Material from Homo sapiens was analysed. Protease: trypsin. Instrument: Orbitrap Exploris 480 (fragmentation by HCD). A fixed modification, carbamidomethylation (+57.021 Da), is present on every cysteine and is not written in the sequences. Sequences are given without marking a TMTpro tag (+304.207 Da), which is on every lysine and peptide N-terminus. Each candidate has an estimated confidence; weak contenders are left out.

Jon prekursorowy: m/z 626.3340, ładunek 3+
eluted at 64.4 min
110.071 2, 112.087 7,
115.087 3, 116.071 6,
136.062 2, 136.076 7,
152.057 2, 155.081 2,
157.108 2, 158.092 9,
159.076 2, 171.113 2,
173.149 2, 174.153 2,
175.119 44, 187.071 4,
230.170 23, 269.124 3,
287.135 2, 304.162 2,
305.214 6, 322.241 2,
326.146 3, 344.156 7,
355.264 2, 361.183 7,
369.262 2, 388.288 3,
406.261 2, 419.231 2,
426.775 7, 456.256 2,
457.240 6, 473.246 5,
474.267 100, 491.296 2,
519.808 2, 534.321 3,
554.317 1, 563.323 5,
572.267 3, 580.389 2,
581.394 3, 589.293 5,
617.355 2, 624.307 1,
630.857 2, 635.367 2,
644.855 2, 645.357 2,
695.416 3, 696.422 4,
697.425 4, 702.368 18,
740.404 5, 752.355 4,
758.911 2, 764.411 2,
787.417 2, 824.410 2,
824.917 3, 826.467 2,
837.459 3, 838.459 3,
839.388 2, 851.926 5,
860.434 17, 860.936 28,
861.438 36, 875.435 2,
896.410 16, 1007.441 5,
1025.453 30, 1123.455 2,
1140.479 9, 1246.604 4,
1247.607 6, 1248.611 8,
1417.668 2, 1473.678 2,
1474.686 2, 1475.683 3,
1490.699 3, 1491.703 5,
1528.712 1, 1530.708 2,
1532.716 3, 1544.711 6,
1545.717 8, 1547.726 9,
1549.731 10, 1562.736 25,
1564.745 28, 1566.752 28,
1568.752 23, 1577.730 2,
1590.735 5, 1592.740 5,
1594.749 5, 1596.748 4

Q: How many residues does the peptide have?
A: 11 residues.

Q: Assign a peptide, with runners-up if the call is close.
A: KDEGSYDLGER (prob. 99%)

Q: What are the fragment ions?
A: y1 (175.119), y2 (304.162), y3 (361.183), y4 (474.267), y5 (589.293), y6 (752.355), y7 (839.388), y8 (896.410), y9 (1025.453), y10 (1140.479), b1++ (369.262), b2++ (426.775), b3++ (491.296), b4++ (519.808), b5++ (563.323), b6++ (644.855), b7++ (702.368), b8++ (758.911), b9++ (787.417), y1-H2O (157.108), y1-NH3 (158.092), y2-NH3 (287.135), y3-NH3 (344.156), y4-H2O (456.256), y4-NH3 (457.240), y5-NH3 (572.267), y9-H2O (1007.441), y10-NH3 (1123.455), b5-H2O++ (554.317), int. EG-CO (159.076), int. LG (171.113), int. EG (187.071), imm. R-NH3 (112.087), imm. Y (136.076), intact tag (305.214), b6++ iso1 (645.357)
Likely also present: TQTESSTPPGIPGGSR, 3+, precursor 625.99. Ions: y5 (473.246), b2 (534.321), b3 (635.367), y8 (740.404), b4 (764.411), y9 (837.459)